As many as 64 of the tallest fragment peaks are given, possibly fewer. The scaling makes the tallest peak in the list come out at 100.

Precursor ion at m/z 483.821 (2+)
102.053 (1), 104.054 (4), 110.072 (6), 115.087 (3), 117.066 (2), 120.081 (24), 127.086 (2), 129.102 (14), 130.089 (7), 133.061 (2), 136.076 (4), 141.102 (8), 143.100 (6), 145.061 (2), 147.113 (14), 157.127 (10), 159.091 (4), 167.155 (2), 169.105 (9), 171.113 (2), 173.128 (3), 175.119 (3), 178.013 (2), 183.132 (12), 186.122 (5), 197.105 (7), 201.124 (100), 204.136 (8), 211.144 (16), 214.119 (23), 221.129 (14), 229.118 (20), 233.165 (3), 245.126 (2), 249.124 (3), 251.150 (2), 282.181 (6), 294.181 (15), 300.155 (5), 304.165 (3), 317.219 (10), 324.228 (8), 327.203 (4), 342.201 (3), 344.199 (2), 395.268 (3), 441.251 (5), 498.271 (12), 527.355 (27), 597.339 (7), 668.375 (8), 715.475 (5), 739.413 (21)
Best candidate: VNIIPLIGK, 99%
Formula: C46H83N11O11; Cleavages seen: 6 of 8; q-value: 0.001; Protein match: Septin (SEPTIN14, A0A8V0YS41); Protein's organism: Gallus gallus; Order not shown by the fragments: V1-N2, P5-L6
Ions assigned: 129.102 (y1-H2O) | 130.089 (y1-NH3) | 147.113 (y1) | 186.122 (a2) | 204.136 (y2) | 214.119 (b2) | 317.219 (y3) | 327.203 (b3) | 527.355 (y5)
Further peaks fit a co-eluting peptide: DIAAVGFFK (2+, m/z 484.27): 229.118 (b2) | 294.181 (y2) | 300.155 (b3) | 441.251 (y3) | 498.271 (y4) | 597.339 (y5) | 668.375 (y6) | 739.413 (y7)

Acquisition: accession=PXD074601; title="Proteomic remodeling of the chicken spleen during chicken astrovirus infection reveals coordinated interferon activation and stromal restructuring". In terms of species, the sample is from Gallus gallus. Recorded for this sample: strain: specific-pathogen-free White Leghorn; material: spleen; time: 4 days post-infection. The digestion used trypsin. Recorded on Q Exactive.